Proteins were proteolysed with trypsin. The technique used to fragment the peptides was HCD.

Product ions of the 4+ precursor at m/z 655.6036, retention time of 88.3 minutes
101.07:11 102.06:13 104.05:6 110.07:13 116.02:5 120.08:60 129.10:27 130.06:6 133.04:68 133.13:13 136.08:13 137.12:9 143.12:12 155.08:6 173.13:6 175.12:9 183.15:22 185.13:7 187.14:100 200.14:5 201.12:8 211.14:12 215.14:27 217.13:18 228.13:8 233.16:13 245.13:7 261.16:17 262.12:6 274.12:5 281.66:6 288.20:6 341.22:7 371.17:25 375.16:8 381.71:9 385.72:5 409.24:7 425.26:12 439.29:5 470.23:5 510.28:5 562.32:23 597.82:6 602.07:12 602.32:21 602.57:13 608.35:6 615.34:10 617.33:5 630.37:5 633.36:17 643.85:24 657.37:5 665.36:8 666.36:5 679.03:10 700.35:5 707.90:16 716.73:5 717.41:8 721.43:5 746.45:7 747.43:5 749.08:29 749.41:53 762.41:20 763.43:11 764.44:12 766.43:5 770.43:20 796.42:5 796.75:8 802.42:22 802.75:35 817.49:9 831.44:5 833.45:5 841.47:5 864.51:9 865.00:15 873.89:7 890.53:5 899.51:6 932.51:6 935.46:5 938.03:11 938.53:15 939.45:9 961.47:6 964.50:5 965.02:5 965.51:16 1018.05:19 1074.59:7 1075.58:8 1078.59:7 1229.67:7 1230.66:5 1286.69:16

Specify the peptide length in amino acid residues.
23 residues in total.

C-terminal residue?
It is arginine (R).

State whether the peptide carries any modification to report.
Yes (carbamidomethylation on C3 and carbamidomethylation on C6).

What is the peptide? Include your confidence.
TLC[Carbamidomethyl]PLC[Carbamidomethyl]FSILKGPISDALAHHLR
Confidence in the match: firm, 99%
Other contenders: -

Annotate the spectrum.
{"imm. H": 110.07, "imm. F": 120.08, "imm. C(cam)": 133.04, "y(1)": 175.12, "a(2)": 187.14, "b(2)": 215.14, "y(4)++": 281.66, "y(2)": 288.20, "int. LC[Carbamidomethyl]P": 371.17, "b(3)": 375.16, "y(7)++": 409.24, "y(3)": 425.26, "y(4)": 562.32, "y(21)++++": 602.07, "y(21)++++ isotope": 602.32, "y(21)++++ 2nd isotope": 602.57, "y(11)++": 615.34, "y(5)": 633.36, "y(12)++": 643.85, "y(18)+++": 679.03, "y(13)++": 707.90, "y(19)+++": 716.73, "y(6)": 746.45, "y(20)+++": 749.08, "y(20)+++ isotope": 749.41, "y(14)++": 764.44, "y(21)+++": 802.42, "y(21)+++ isotope": 802.75, "y(8)": 932.51, "y(17)++": 938.03, "y(17)++ isotope": 938.53, "y(18)++": 1018.05, "y(19)++": 1074.59, "y(11)": 1229.67, "y(12)": 1286.69}